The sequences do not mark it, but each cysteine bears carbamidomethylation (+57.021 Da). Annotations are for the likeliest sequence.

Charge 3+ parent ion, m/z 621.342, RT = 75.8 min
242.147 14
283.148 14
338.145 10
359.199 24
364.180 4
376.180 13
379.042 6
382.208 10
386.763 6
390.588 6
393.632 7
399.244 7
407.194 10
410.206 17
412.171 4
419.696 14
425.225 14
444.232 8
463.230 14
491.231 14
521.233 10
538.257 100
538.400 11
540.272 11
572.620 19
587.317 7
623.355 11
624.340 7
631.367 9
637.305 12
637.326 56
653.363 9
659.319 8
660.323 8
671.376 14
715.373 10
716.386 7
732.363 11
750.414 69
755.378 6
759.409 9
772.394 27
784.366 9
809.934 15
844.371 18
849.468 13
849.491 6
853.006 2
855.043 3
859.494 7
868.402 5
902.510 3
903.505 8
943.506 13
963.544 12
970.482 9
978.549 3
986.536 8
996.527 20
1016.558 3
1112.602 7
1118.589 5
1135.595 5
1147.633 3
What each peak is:
  538.26 y5
  637.33 y6
  750.41 y7
  849.49 y8
  1147.63 y11
  587.32 b5
  715.37 b6
  772.39 b7
  1112.60 b10
  407.19 y3-17
  463.23 y4-18
  521.23 y5-17
  755.38 b7-17
  996.53 b9-17
  242.15 int(LQ)
  382.21 int(PVQG)
Likeliest peptide: LNYPVQGLQVLVGGNYK, probability 90%
Mods: none
Protein match: TonB-dependent receptor (Fjoh_2248, A5FHN6)
Position in protein: 566-582
Measured neutral mass: 1861.004 Da
Order not shown by the fragments: L1-V5, L8-Q9, G13-K17

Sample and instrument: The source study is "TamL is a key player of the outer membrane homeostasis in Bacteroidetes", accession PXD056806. Sampled organism(s): Flavobacterium johnsoniae. Recorded for this sample: medium: CYE medium. Protease used: trypsin. The instrument in this experiment was timsTOF Pro.